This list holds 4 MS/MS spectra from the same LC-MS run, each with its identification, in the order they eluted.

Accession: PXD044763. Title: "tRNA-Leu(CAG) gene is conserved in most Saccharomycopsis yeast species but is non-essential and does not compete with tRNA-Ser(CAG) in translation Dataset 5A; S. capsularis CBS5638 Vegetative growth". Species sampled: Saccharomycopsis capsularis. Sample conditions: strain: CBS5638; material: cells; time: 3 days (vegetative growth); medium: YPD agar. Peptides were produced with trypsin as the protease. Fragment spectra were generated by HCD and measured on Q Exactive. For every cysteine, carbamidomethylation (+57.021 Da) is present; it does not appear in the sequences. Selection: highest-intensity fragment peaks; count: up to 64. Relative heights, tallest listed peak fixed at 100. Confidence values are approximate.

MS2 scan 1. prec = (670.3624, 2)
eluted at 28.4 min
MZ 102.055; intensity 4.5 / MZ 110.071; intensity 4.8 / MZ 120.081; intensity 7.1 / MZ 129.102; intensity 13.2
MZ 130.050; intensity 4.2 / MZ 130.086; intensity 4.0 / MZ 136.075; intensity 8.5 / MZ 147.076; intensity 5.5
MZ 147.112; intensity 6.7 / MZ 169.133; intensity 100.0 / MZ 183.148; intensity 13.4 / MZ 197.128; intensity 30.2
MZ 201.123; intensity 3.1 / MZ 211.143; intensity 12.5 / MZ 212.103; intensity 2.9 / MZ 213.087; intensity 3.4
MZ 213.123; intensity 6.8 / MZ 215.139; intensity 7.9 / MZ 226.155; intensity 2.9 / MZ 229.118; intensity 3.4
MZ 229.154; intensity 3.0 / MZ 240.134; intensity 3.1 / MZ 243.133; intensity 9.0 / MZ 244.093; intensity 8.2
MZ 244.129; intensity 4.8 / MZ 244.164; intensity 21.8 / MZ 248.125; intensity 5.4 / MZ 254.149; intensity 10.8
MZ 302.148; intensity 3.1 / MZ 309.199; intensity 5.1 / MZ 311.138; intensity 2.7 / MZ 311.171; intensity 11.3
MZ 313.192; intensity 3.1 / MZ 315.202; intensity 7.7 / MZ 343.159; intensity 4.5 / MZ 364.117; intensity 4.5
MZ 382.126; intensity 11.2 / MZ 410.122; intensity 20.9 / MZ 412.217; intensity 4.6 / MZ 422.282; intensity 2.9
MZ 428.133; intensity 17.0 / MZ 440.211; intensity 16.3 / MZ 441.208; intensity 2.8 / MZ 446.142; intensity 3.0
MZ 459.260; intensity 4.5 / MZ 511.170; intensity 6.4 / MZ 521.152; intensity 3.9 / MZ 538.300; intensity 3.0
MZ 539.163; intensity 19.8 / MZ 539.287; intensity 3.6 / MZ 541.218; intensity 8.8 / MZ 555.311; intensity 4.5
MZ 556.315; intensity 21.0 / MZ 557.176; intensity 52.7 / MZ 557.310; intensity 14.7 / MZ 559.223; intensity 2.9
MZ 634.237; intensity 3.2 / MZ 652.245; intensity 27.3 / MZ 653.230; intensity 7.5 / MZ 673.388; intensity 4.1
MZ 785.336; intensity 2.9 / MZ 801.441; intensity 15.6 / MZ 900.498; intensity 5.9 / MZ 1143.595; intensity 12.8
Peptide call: [+26.0157]-AVGGEVGASSALAPK
Probability correct: 90%
Other contenders: none in contention
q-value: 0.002; Precursor neutral mass: 1338.710 Da
Peak annotations:
MZ 102.055; intensity 4.5; ann imm E / MZ 110.071; intensity 4.8; ann ? / MZ 120.081; intensity 7.1; ann ? / MZ 129.102; intensity 13.2; ann y1-H2O+
MZ 130.050; intensity 4.2; ann ? / MZ 130.086; intensity 4.0; ann y1-NH3+ / MZ 136.075; intensity 8.5; ann ? / MZ 147.076; intensity 5.5; ann ?
MZ 147.112; intensity 6.7; ann y1+ / MZ 169.133; intensity 100.0; ann a2+ / MZ 183.148; intensity 13.4; ann ? / MZ 197.128; intensity 30.2; ann b2+
MZ 201.123; intensity 3.1; ann ? / MZ 211.143; intensity 12.5; ann ? / MZ 212.103; intensity 2.9; ann ? / MZ 213.087; intensity 3.4; ann ?
MZ 213.123; intensity 6.8; ann ? / MZ 215.139; intensity 7.9; ann ? / MZ 226.155; intensity 2.9; ann a3+ / MZ 229.118; intensity 3.4; ann ?
MZ 229.154; intensity 3.0; ann ? / MZ 240.134; intensity 3.1; ann ? / MZ 243.133; intensity 9.0; ann ? / MZ 244.093; intensity 8.2; ann int GGE
MZ 244.129; intensity 4.8; ann ? / MZ 244.164; intensity 21.8; ann y2+ / MZ 248.125; intensity 5.4; ann ? / MZ 254.149; intensity 10.8; ann b3+
MZ 302.148; intensity 3.1; ann ? / MZ 309.199; intensity 5.1; ann ? / MZ 311.138; intensity 2.7; ann ? / MZ 311.171; intensity 11.3; ann b4+
MZ 313.192; intensity 3.1; ann ? / MZ 315.202; intensity 7.7; ann y3+ / MZ 343.159; intensity 4.5; ann int VGGE / MZ 364.117; intensity 4.5; ann ?
MZ 382.126; intensity 11.2; ann ? / MZ 410.122; intensity 20.9; ann ? / MZ 412.217; intensity 4.6; ann a5+ / MZ 422.282; intensity 2.9; ann ?
MZ 428.133; intensity 17.0; ann ? / MZ 440.211; intensity 16.3; ann b5+ / MZ 441.208; intensity 2.8; ann ? / MZ 446.142; intensity 3.0; ann ?
MZ 459.260; intensity 4.5; ann ? / MZ 511.170; intensity 6.4; ann ? / MZ 521.152; intensity 3.9; ann ? / MZ 538.300; intensity 3.0; ann ?
MZ 539.163; intensity 19.8; ann ? / MZ 539.287; intensity 3.6; ann ? / MZ 541.218; intensity 8.8; ann ? / MZ 555.311; intensity 4.5; ann ?
MZ 556.315; intensity 21.0; ann ? / MZ 557.176; intensity 52.7; ann ? / MZ 557.310; intensity 14.7; ann ? / MZ 559.223; intensity 2.9; ann ?
MZ 634.237; intensity 3.2; ann ? / MZ 652.245; intensity 27.3; ann ? / MZ 653.230; intensity 7.5; ann ? / MZ 673.388; intensity 4.1; ann y7+
MZ 785.336; intensity 2.9; ann ? / MZ 801.441; intensity 15.6; ann y9+ / MZ 900.498; intensity 5.9; ann ? / MZ 1143.595; intensity 12.8; ann y13+

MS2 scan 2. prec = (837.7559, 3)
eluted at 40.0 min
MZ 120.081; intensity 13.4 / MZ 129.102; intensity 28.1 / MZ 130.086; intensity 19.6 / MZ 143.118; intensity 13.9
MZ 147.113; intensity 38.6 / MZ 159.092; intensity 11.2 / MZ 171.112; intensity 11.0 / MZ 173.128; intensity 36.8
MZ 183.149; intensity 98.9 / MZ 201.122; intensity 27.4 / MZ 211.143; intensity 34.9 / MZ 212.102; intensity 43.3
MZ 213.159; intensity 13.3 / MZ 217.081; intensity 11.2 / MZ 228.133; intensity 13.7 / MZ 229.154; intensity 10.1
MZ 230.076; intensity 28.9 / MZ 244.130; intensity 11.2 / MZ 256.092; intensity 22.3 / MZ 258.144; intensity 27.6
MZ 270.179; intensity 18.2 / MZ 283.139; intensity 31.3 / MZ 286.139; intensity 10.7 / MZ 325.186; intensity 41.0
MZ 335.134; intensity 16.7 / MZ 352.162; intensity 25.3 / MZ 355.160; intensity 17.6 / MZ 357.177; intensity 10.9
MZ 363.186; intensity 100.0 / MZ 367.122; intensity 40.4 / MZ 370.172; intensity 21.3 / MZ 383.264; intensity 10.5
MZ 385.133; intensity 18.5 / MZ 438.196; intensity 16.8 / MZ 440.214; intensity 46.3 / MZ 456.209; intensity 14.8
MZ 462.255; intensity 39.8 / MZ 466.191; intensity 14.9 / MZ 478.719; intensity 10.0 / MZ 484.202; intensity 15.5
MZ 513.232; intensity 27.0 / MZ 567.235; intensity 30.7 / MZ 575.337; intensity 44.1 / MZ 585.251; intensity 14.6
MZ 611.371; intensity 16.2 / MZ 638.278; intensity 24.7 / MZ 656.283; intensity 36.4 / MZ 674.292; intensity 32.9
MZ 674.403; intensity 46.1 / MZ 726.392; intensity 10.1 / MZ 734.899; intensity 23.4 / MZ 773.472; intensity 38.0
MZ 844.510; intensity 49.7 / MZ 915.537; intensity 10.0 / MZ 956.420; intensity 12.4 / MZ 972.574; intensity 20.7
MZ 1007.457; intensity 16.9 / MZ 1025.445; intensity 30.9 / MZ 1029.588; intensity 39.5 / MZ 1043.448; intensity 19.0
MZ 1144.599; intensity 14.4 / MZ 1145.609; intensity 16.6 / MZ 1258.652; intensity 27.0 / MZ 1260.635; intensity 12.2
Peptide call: EN[+0.9840]GTVTAPNASPINDGGAAVVLVSEK
Probability correct: 95%
Other contenders: none in contention
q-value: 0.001; Precursor neutral mass: 2510.246 Da
Peak annotations:
MZ 120.081; intensity 13.4; ann ? / MZ 129.102; intensity 28.1; ann y1-H2O+ / MZ 130.086; intensity 19.6; ann y1-NH3+ / MZ 143.118; intensity 13.9; ann int AV-CO
MZ 147.113; intensity 38.6; ann y1+ / MZ 159.092; intensity 11.2; ann ? / MZ 171.112; intensity 11.0; ann int AV / MZ 173.128; intensity 36.8; ann int TV-CO
MZ 183.149; intensity 98.9; ann int PI-CO / MZ 201.122; intensity 27.4; ann int TV / MZ 211.143; intensity 34.9; ann int PI / MZ 212.102; intensity 43.3; ann int PN
MZ 213.159; intensity 13.3; ann int VL / MZ 217.081; intensity 11.2; ann a2+ / MZ 228.133; intensity 13.7; ann int IN / MZ 229.154; intensity 10.1; ann ?
MZ 230.076; intensity 28.9; ann int ND / MZ 244.130; intensity 11.2; ann ? / MZ 256.092; intensity 22.3; ann ? / MZ 258.144; intensity 27.6; ann y2-H2O+
MZ 270.179; intensity 18.2; ann int AVV / MZ 283.139; intensity 31.3; ann int APN / MZ 286.139; intensity 10.7; ann ? / MZ 325.186; intensity 41.0; ann int PIN
MZ 335.134; intensity 16.7; ann ? / MZ 352.162; intensity 25.3; ann ? / MZ 355.160; intensity 17.6; ann ? / MZ 357.177; intensity 10.9; ann ?
MZ 363.186; intensity 100.0; ann y3+ / MZ 367.122; intensity 40.4; ann ? / MZ 370.172; intensity 21.3; ann int PNAS / MZ 383.264; intensity 10.5; ann int AVVL
MZ 385.133; intensity 18.5; ann b4-H2O+ / MZ 438.196; intensity 16.8; ann ? / MZ 440.214; intensity 46.3; ann int PIND / MZ 456.209; intensity 14.8; ann ?
MZ 462.255; intensity 39.8; ann y4+ / MZ 466.191; intensity 14.9; ann ? / MZ 478.719; intensity 10.0; ann ? / MZ 484.202; intensity 15.5; ann b5-H2O+
MZ 513.232; intensity 27.0; ann ? / MZ 567.235; intensity 30.7; ann ? / MZ 575.337; intensity 44.1; ann y5+ / MZ 585.251; intensity 14.6; ann b6-H2O+
MZ 611.371; intensity 16.2; ann ? / MZ 638.278; intensity 24.7; ann ? / MZ 656.283; intensity 36.4; ann b7-H2O+ / MZ 674.292; intensity 32.9; ann b7+
MZ 674.403; intensity 46.1; ann y6+ / MZ 726.392; intensity 10.1; ann y15-NH3++ / MZ 734.899; intensity 23.4; ann y15++ / MZ 773.472; intensity 38.0; ann y7+
MZ 844.510; intensity 49.7; ann y8+ / MZ 915.537; intensity 10.0; ann y9+ / MZ 956.420; intensity 12.4; ann b10+ / MZ 972.574; intensity 20.7; ann y10+
MZ 1007.457; intensity 16.9; ann ? / MZ 1025.445; intensity 30.9; ann b11-H2O+ / MZ 1029.588; intensity 39.5; ann y11+ / MZ 1043.448; intensity 19.0; ann b11+
MZ 1144.599; intensity 14.4; ann y12+ / MZ 1145.609; intensity 16.6; ann y12+ isotope / MZ 1258.652; intensity 27.0; ann y13+ / MZ 1260.635; intensity 12.2; ann ?

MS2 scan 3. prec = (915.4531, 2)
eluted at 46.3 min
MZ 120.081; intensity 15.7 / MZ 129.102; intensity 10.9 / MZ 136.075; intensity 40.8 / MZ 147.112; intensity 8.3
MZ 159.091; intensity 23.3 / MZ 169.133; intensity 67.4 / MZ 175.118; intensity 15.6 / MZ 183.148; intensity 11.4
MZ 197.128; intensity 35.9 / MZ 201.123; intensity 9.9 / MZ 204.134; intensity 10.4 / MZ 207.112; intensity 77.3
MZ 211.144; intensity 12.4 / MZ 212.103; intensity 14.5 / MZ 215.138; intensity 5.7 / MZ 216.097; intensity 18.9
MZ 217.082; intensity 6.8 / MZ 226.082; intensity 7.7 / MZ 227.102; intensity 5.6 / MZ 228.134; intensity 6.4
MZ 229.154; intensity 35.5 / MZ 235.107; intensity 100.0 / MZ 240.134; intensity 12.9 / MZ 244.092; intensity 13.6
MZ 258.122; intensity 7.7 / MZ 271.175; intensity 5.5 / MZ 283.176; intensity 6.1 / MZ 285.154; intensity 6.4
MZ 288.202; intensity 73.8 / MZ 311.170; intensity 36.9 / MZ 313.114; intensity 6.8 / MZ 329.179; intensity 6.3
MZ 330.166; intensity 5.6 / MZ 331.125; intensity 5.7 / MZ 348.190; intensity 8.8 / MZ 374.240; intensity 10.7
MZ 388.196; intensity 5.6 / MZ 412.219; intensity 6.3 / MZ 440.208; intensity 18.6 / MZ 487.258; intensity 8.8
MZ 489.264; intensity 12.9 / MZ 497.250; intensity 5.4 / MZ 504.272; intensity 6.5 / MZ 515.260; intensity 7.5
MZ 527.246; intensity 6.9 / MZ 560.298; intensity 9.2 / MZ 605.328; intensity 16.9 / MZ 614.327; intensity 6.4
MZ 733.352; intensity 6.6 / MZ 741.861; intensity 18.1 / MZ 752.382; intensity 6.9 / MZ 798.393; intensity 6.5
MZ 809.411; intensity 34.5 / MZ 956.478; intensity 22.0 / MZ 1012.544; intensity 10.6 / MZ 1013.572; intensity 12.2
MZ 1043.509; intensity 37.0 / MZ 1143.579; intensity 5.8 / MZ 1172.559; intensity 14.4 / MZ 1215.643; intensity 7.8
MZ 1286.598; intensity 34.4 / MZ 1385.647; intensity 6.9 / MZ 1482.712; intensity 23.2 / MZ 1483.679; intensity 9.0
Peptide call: AYLPVNESFGFTTDLR
Probability correct: 99%
Other contenders: none in contention
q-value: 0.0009; Precursor neutral mass: 1828.892 Da; Specificity: one end was not made by the enzyme
Peak annotations:
MZ 120.081; intensity 15.7; ann imm F / MZ 129.102; intensity 10.9; ann ? / MZ 136.075; intensity 40.8; ann imm Y / MZ 147.112; intensity 8.3; ann ?
MZ 159.091; intensity 23.3; ann ? / MZ 169.133; intensity 67.4; ann int PV-CO / MZ 175.118; intensity 15.6; ann y1+ / MZ 183.148; intensity 11.4; ann int LP-CO
MZ 197.128; intensity 35.9; ann int PV / MZ 201.123; intensity 9.9; ann ? / MZ 204.134; intensity 10.4; ann ? / MZ 207.112; intensity 77.3; ann a2+
MZ 211.144; intensity 12.4; ann int LP / MZ 212.103; intensity 14.5; ann ? / MZ 215.138; intensity 5.7; ann ? / MZ 216.097; intensity 18.9; ann int NE-CO
MZ 217.082; intensity 6.8; ann int ES / MZ 226.082; intensity 7.7; ann int NE-H2O / MZ 227.102; intensity 5.6; ann ? / MZ 228.134; intensity 6.4; ann ?
MZ 229.154; intensity 35.5; ann ? / MZ 235.107; intensity 100.0; ann b2+ / MZ 240.134; intensity 12.9; ann ? / MZ 244.092; intensity 13.6; ann int NE
MZ 258.122; intensity 7.7; ann ? / MZ 271.175; intensity 5.5; ann y2-NH3+ / MZ 283.176; intensity 6.1; ann ? / MZ 285.154; intensity 6.4; ann ?
MZ 288.202; intensity 73.8; ann y2+ / MZ 311.170; intensity 36.9; ann int PVN / MZ 313.114; intensity 6.8; ann int NES-H2O / MZ 329.179; intensity 6.3; ann ?
MZ 330.166; intensity 5.6; ann int TDL / MZ 331.125; intensity 5.7; ann int NES / MZ 348.190; intensity 8.8; ann b3+ / MZ 374.240; intensity 10.7; ann ?
MZ 388.196; intensity 5.6; ann ? / MZ 412.219; intensity 6.3; ann ? / MZ 440.208; intensity 18.6; ann ? / MZ 487.258; intensity 8.8; ann ?
MZ 489.264; intensity 12.9; ann ? / MZ 497.250; intensity 5.4; ann ? / MZ 504.272; intensity 6.5; ann y4+ / MZ 515.260; intensity 7.5; ann ?
MZ 527.246; intensity 6.9; ann int PVNES / MZ 560.298; intensity 9.2; ann ? / MZ 605.328; intensity 16.9; ann y5+ / MZ 614.327; intensity 6.4; ann ?
MZ 733.352; intensity 6.6; ann y13-NH3++ / MZ 741.861; intensity 18.1; ann y13++ / MZ 752.382; intensity 6.9; ann y6+ / MZ 798.393; intensity 6.5; ann y14++
MZ 809.411; intensity 34.5; ann y7+ / MZ 956.478; intensity 22.0; ann y8+ / MZ 1012.544; intensity 10.6; ann ? / MZ 1013.572; intensity 12.2; ann ?
MZ 1043.509; intensity 37.0; ann y9+ / MZ 1143.579; intensity 5.8; ann ? / MZ 1172.559; intensity 14.4; ann y10+ / MZ 1215.643; intensity 7.8; ann ?
MZ 1286.598; intensity 34.4; ann y11+ / MZ 1385.647; intensity 6.9; ann y12+ / MZ 1482.712; intensity 23.2; ann y13+ / MZ 1483.679; intensity 9.0; ann ?

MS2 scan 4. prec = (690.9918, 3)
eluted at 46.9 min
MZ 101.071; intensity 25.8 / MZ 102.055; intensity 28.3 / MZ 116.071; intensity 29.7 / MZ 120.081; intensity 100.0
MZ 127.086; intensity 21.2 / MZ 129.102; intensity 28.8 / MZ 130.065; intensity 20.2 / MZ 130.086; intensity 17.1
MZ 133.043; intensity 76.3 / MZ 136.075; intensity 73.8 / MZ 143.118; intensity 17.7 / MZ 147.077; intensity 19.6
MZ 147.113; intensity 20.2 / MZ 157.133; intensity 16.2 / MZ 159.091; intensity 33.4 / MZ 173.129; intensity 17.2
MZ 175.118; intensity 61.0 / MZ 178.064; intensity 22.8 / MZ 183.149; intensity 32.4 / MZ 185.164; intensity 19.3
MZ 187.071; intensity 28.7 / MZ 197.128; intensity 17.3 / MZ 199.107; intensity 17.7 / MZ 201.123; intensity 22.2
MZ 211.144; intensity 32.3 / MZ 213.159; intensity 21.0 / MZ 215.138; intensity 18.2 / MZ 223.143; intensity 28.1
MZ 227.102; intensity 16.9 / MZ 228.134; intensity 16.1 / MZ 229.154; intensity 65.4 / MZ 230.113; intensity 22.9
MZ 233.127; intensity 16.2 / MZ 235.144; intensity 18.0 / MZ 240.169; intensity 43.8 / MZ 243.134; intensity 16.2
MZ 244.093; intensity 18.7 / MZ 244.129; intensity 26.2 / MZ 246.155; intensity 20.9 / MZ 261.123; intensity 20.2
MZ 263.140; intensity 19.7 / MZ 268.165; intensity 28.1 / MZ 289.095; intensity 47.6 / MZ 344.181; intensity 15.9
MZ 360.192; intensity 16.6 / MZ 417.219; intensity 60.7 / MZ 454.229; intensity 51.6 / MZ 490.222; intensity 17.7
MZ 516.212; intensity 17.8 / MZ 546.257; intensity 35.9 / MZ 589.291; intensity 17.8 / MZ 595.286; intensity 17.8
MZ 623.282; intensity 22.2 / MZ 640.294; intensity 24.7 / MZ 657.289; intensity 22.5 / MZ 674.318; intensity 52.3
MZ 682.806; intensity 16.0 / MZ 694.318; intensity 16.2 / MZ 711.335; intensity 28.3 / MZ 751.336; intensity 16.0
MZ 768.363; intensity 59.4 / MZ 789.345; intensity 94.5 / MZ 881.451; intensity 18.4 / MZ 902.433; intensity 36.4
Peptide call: [+26.0157]-QLGEWAGLCQLDQEGNAR
Probability correct: 90%
Other contenders: none in contention
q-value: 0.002; Precursor neutral mass: 2069.954 Da
Peak annotations:
MZ 101.071; intensity 25.8; ann imm Q / MZ 102.055; intensity 28.3; ann imm E / MZ 116.071; intensity 29.7; ann ? / MZ 120.081; intensity 100.0; ann ?
MZ 127.086; intensity 21.2; ann a1+ / MZ 129.102; intensity 28.8; ann ? / MZ 130.065; intensity 20.2; ann ? / MZ 130.086; intensity 17.1; ann ?
MZ 133.043; intensity 76.3; ann imm C(cam) / MZ 136.075; intensity 73.8; ann ? / MZ 143.118; intensity 17.7; ann ? / MZ 147.077; intensity 19.6; ann ?
MZ 147.113; intensity 20.2; ann ? / MZ 157.133; intensity 16.2; ann ? / MZ 159.091; intensity 33.4; ann imm W / MZ 173.129; intensity 17.2; ann ?
MZ 175.118; intensity 61.0; ann y1+ / MZ 178.064; intensity 22.8; ann ? / MZ 183.149; intensity 32.4; ann ? / MZ 185.164; intensity 19.3; ann ?
MZ 187.071; intensity 28.7; ann ? / MZ 197.128; intensity 17.3; ann ? / MZ 199.107; intensity 17.7; ann ? / MZ 201.123; intensity 22.2; ann ?
MZ 211.144; intensity 32.3; ann ? / MZ 213.159; intensity 21.0; ann ? / MZ 215.138; intensity 18.2; ann ? / MZ 223.143; intensity 28.1; ann ?
MZ 227.102; intensity 16.9; ann ? / MZ 228.134; intensity 16.1; ann ? / MZ 229.154; intensity 65.4; ann ? / MZ 230.113; intensity 22.9; ann ?
MZ 233.127; intensity 16.2; ann ? / MZ 235.144; intensity 18.0; ann ? / MZ 240.169; intensity 43.8; ann a2+ / MZ 243.134; intensity 16.2; ann ?
MZ 244.093; intensity 18.7; ann ? / MZ 244.129; intensity 26.2; ann ? / MZ 246.155; intensity 20.9; ann y2+ / MZ 261.123; intensity 20.2; ann ?
MZ 263.140; intensity 19.7; ann ? / MZ 268.165; intensity 28.1; ann b2+ / MZ 289.095; intensity 47.6; ann ? / MZ 344.181; intensity 15.9; ann ?
MZ 360.192; intensity 16.6; ann y3+ / MZ 417.219; intensity 60.7; ann y4+ / MZ 454.229; intensity 51.6; ann b4+ / MZ 490.222; intensity 17.7; ann ?
MZ 516.212; intensity 17.8; ann ? / MZ 546.257; intensity 35.9; ann y5+ / MZ 589.291; intensity 17.8; ann ? / MZ 595.286; intensity 17.8; ann ?
MZ 623.282; intensity 22.2; ann b5-NH3+ / MZ 640.294; intensity 24.7; ann ? / MZ 657.289; intensity 22.5; ann y6-NH3+ / MZ 674.318; intensity 52.3; ann y6+
MZ 682.806; intensity 16.0; ann ? / MZ 694.318; intensity 16.2; ann b6-NH3+ / MZ 711.335; intensity 28.3; ann b6+ / MZ 751.336; intensity 16.0; ann b7-NH3+
MZ 768.363; intensity 59.4; ann b7+ / MZ 789.345; intensity 94.5; ann y7+ / MZ 881.451; intensity 18.4; ann b8+ / MZ 902.433; intensity 36.4; ann y8+